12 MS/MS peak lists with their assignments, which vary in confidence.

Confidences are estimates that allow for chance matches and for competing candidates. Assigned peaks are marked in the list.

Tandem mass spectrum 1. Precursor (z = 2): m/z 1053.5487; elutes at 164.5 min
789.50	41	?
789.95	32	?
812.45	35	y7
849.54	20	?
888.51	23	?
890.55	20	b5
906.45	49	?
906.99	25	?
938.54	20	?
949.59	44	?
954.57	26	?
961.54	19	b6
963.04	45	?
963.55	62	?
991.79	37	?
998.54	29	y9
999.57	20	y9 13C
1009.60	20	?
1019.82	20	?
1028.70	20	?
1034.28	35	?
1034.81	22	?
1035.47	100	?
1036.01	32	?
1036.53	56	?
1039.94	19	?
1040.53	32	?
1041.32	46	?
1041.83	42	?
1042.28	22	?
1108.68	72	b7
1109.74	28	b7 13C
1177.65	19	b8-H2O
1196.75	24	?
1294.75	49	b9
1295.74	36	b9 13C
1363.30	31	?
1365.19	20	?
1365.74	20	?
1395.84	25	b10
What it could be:
* (itraq8)-SELQQAFSVTSLTDLY: 90%
Formula: C87[13C]7H148N21[15N]O32
Monoisotopic mass: 2105.0835 Da
Order taken from the database: S1-Q5, S8-V9, S11-Y16

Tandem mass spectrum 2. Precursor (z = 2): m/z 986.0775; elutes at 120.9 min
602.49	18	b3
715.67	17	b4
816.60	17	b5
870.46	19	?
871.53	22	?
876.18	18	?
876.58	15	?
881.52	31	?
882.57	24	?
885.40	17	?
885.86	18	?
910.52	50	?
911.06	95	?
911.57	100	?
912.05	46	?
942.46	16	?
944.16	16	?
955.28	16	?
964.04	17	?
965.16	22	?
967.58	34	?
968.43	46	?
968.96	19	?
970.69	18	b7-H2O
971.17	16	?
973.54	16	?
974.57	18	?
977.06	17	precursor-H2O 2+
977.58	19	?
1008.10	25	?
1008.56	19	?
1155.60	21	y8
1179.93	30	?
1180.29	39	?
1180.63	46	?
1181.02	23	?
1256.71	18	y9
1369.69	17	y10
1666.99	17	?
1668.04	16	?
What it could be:
* (itraq8)-ALLLTGDFVQTGK(itraq8): 90%
Formula: C76[13C]14H151N21[15N]2O25
Monoisotopic mass: 1970.1662 Da
Order taken from the database: A1-L3, G6-K13

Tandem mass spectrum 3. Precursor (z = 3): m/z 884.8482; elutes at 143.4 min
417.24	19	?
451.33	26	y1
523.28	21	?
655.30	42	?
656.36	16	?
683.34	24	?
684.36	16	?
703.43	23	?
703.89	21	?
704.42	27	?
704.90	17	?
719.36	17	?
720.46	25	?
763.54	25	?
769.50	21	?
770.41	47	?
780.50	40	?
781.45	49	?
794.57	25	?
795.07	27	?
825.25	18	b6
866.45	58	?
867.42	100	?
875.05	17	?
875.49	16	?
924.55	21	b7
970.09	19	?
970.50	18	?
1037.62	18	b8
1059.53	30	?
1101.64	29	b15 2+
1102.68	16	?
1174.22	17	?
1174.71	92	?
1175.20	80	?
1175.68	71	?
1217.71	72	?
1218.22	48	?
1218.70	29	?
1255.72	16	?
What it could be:
* (itraq8)-GMGGAFVLVLYDEIK(itraq8)K(itraq8): 90%
Formula: C102[13C]21H202N27[15N]3O31S
Monoisotopic mass: 2651.5489 Da
Order taken from the database: G1-F6, V9-K15

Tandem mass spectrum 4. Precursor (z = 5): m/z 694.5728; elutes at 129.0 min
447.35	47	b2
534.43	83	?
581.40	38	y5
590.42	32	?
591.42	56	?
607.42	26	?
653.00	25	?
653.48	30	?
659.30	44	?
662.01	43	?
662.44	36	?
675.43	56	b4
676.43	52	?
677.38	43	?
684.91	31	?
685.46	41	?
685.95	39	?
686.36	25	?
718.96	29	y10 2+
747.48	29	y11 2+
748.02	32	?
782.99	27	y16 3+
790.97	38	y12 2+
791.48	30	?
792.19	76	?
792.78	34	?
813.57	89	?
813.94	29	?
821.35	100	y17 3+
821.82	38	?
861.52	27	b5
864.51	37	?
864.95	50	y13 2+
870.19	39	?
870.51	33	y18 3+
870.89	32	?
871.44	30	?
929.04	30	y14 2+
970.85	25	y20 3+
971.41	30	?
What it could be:
* (itraq8)-AAIDWFDGK(itraq8)EFSGNPIK(itraq8)VSFATR: 99%
Formula: C139[13C]21H246N39[15N]3O43
Monoisotopic mass: 3467.8970 Da
Order taken from the database: A1-A2, G8-K9, N14-V18, S19-R23

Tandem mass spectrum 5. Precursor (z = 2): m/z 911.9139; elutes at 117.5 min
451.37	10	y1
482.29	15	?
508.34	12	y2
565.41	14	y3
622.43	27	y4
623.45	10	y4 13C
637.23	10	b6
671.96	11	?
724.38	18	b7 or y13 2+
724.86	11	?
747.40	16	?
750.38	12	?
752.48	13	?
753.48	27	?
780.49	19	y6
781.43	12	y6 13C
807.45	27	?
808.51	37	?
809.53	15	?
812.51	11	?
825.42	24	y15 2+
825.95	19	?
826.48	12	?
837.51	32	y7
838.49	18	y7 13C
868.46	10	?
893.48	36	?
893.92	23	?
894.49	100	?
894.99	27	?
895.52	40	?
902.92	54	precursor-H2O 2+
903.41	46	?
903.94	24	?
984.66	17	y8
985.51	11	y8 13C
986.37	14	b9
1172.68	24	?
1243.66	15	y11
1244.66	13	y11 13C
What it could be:
* (ac)-MDSGFGSDFGGTGGGK(itraq8): 99%
Formula: C70[13C]7H115N20[15N]O28S
Monoisotopic mass: 1821.8146 Da
Order taken from the database: D2-F5, S7-D8, G11-T12

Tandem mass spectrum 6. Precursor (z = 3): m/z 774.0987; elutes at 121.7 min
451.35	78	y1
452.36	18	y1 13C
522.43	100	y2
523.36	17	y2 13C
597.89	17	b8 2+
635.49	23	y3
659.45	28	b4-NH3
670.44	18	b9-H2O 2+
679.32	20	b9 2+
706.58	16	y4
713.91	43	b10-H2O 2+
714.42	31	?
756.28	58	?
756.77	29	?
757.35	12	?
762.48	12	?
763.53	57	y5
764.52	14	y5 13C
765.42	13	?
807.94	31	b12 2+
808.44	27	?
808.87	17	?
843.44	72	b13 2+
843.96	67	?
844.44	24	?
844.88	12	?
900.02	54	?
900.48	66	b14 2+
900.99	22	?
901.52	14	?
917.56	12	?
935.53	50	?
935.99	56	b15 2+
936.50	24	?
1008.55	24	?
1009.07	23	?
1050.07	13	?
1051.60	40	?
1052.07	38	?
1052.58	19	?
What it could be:
* (itraq8)-GQSVQQVYYSIGALAK(itraq8): 90%
Formula: C91[13C]14H170N26[15N]2O30
Monoisotopic mass: 2319.3048 Da
Order taken from the database: G1-Y8, S10-I11

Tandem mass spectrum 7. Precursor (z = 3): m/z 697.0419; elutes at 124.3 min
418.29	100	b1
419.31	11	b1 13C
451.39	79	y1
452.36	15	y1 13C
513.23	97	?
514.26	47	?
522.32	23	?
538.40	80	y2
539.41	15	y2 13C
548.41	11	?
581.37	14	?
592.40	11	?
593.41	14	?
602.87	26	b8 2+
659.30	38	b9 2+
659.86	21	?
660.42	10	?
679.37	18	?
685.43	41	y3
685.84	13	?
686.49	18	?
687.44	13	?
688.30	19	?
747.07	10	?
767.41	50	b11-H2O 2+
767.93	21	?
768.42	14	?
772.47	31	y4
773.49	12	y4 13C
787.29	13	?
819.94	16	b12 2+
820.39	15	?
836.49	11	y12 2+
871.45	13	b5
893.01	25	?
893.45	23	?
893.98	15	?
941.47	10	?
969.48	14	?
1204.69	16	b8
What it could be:
* (itraq8)-IPNIEMSDLSFSK(itraq8): 99%
Formula: C79[13C]14H153N21[15N]2O28S
Monoisotopic mass: 2088.1387 Da
Order taken from the database: P2-E5, M6-D8

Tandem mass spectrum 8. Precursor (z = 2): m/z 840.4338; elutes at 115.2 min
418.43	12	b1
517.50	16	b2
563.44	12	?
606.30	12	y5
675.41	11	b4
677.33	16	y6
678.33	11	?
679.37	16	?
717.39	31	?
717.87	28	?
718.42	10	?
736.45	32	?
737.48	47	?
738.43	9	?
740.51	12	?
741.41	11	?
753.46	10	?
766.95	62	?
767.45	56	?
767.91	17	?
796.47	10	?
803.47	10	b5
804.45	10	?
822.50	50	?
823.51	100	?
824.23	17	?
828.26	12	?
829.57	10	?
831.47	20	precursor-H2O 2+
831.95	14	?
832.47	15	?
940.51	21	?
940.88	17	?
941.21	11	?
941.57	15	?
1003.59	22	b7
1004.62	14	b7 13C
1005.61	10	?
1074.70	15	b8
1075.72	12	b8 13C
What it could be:
* (itraq8)-IVSAQSLAEDDVE: 90%
Formula: C64[13C]7H118N17[15N]O28
Monoisotopic mass: 1678.8568 Da
Order taken from the database: S3-A4, S6-L7, E9-E13

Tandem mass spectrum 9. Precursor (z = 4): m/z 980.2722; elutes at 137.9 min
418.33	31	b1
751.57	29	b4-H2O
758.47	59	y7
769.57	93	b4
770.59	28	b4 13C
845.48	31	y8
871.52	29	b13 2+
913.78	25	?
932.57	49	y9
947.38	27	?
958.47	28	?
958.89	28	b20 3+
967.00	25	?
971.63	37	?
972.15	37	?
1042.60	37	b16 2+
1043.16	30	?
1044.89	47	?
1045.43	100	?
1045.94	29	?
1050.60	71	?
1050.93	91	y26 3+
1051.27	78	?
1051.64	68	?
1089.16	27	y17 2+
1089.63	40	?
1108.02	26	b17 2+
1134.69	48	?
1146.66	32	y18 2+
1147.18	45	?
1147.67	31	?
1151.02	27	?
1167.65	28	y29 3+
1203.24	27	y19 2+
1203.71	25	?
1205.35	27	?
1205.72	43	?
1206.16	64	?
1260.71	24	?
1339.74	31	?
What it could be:
* (itraq8)-IITHPNFNGNTLDNDIMLIK(itraq8)LSSPATLNSR: 90%
Formula: C158[13C]14H285N47[15N]2O52S
Monoisotopic mass: 3917.1294 Da
Order taken from the database: I2-H4, P5-T11, N14-I16, L18-K20, P24-R30

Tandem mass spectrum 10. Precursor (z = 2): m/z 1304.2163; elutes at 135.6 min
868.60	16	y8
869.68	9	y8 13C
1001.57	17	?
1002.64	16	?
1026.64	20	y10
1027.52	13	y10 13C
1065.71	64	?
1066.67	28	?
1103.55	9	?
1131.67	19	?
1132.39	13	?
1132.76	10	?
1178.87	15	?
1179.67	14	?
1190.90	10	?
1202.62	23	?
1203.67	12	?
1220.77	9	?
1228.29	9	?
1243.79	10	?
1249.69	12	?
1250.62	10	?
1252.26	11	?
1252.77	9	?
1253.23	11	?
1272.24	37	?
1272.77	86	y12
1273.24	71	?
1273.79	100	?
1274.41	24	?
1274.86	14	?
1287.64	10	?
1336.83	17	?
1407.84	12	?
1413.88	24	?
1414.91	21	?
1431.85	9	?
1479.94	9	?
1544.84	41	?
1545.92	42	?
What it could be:
* (itraq8)-ALIGM(ox)TAGATGAFVGTPAEVALIR: 60%

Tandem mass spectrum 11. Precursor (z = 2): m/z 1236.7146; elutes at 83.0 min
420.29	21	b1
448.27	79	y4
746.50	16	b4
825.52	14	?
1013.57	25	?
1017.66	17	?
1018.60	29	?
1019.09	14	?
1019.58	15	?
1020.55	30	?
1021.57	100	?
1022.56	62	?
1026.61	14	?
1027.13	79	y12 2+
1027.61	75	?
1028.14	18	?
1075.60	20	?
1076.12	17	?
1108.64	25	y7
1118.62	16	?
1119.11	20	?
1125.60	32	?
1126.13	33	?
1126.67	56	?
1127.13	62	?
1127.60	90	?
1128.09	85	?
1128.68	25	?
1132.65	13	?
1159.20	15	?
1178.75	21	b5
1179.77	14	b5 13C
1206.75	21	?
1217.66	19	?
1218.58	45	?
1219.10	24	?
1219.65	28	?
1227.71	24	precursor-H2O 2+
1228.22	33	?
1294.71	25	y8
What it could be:
* (itraq8)-DINVK(itraq8)WK(itraq8)IDGSER: 90%
Formula: C89[13C]21H182N29[15N]3O31
Monoisotopic mass: 2471.4264 Da
Order taken from the database: I2-V4, K7-D9, G10-R13

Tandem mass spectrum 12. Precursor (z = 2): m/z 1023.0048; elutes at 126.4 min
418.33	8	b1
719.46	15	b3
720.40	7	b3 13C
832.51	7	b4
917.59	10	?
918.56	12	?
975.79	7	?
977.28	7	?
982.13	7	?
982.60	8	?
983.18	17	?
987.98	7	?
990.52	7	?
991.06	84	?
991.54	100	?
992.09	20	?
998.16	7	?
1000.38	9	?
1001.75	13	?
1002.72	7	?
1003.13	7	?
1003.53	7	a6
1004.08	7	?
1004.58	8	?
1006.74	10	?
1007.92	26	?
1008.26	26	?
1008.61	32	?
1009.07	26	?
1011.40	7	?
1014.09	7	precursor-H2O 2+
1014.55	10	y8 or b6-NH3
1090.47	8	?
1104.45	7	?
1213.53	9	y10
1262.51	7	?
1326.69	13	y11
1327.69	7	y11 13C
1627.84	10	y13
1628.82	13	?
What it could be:
* (itraq8)-IWDLAQQM(ox)SLNSYR: 90%
Formula: C83[13C]7H141N24[15N]O27S
Monoisotopic mass: 2044.0355 Da
Order taken from the database: W2-D3, A5-R14

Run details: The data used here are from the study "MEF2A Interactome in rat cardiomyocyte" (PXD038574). The sample was taken from Rattus norvegicus. Anti-Flag magnetic bead IP, acidic elution, trypsin digestion, iTRAQ 6-plex labelling, pooled, C18 desalting and high-pH reversed-phase fractionation; nano-LC C18 on Orbitrap Fusion with SPS-MS3 quantification. The sample: strain: Sprague Dawley; material: primary neonatal cardiomyocytes; treatment: anti-Flag immunoprecipitation; medium: DMEM/F12 with 10% fetal bovine serum; mixed conditions: 3 Flag-MEF2A transfected and 3 non-transfected control IPs. Proteins were digested with trypsin. Instrument: Orbitrap Fusion, CID. Fragments were measured at unit resolution, so match them within 0.5 m/z.